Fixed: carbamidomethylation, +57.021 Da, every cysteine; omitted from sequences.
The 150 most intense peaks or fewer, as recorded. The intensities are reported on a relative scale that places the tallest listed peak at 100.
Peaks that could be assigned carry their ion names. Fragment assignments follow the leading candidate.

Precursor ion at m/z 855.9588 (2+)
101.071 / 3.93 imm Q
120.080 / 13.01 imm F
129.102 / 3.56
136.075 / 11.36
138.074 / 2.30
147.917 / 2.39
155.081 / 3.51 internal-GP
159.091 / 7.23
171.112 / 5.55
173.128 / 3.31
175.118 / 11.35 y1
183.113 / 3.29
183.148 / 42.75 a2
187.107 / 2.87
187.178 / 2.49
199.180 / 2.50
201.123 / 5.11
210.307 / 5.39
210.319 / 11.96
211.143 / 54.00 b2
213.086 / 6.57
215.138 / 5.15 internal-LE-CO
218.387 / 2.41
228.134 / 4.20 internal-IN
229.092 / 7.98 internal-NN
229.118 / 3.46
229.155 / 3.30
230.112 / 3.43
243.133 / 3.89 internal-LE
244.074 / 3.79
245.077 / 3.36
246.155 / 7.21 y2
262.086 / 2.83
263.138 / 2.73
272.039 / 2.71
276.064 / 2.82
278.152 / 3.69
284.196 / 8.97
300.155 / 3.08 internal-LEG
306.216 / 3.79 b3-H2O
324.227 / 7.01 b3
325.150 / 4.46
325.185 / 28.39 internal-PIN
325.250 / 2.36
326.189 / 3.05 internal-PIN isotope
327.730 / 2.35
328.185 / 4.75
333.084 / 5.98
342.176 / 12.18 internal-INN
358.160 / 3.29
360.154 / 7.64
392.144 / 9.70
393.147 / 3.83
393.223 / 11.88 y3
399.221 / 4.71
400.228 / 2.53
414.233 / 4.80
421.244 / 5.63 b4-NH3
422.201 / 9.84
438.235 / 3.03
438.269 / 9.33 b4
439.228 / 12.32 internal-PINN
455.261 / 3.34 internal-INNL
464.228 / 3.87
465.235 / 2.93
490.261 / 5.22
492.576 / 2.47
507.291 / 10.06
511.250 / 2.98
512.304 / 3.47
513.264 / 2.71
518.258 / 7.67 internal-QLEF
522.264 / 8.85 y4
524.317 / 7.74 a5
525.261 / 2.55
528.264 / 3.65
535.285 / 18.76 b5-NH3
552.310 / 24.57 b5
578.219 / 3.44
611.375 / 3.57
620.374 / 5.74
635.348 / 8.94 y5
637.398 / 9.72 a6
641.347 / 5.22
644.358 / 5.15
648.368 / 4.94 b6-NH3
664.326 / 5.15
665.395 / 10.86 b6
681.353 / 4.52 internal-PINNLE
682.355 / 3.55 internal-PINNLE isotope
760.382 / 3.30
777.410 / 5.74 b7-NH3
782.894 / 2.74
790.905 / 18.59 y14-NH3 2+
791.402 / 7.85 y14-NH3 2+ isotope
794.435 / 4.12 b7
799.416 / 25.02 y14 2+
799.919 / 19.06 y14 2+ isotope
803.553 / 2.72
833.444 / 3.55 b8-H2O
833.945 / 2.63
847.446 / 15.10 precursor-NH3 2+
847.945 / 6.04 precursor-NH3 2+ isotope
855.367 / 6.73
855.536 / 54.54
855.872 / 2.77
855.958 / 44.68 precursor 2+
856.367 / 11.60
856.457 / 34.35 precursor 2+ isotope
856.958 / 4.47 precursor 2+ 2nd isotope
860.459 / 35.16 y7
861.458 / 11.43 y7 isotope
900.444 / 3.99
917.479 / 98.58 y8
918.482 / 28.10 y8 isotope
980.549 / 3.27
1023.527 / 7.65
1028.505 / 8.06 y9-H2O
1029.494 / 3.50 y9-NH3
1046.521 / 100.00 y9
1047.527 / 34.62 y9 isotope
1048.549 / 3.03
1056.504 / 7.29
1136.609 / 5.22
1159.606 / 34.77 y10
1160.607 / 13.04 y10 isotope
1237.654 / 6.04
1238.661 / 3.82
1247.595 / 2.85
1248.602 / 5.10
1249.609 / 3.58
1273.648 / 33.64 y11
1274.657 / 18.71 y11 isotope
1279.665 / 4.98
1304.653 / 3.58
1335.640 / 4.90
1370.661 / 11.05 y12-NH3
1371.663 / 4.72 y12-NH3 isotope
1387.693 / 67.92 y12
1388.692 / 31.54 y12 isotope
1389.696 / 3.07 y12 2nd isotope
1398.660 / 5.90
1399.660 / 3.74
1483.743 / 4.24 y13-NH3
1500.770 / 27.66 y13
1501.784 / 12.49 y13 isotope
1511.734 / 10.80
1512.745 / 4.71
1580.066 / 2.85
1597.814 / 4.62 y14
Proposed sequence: LPINNLEGPQLEFAR 99%
Mods: none
Molecular formula: C77H123N21O23
Monoisotopic mass: 1709.9101 Da
Mass error: -4.1 ppm
Share of listed intensity explained: 72%
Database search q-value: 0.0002
Precursor neutral mass: 1709.903 Da

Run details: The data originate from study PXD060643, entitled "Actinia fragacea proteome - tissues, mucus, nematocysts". Taxonomy: Actinia fragacea. Recorded for this sample: extract: SDT buffer protein extract, trypsin digest. Enzymatic digestion was performed using trypsin. Spectra were acquired on Q Exactive HF.